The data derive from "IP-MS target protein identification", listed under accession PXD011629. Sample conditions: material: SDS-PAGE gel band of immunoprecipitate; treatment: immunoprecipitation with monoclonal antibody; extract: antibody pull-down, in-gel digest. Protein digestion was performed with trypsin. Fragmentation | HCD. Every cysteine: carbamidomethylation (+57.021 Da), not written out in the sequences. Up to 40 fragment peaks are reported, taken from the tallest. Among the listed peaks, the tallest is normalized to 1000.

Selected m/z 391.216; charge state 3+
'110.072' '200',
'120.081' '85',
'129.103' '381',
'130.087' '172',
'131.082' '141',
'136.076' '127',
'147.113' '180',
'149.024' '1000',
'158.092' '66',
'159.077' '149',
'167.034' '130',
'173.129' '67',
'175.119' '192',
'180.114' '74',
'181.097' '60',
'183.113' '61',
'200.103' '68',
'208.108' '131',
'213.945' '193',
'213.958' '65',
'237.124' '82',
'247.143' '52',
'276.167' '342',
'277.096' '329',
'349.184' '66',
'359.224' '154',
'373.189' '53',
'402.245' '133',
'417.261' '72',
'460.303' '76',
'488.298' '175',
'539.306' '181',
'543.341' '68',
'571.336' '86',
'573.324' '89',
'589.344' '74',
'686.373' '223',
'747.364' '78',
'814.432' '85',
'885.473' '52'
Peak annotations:
| m/z | ion |
|---|---|
| 175.119 | y1+ +R |
| 402.245 | y3+ +NL |
| 539.306 | y4+ +H |
| 686.373 | y5+ +F |
| 814.432 | y6+ +Q |
| 885.473 | y7+ +A |
| 158.092 | y1-NH3+ |
| 110.072 | Imm-H |
| 120.081 | Imm-F |
Ranked matches: {"KSAAQFHNLR": 0.99}
Modifications: none; Elemental formula: C51H82N18O14; Matched intensity: 20%; Backbone bonds with an ion: 6 of 9; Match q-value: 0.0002; Order not shown by the fragments: K1-A3, N8-L9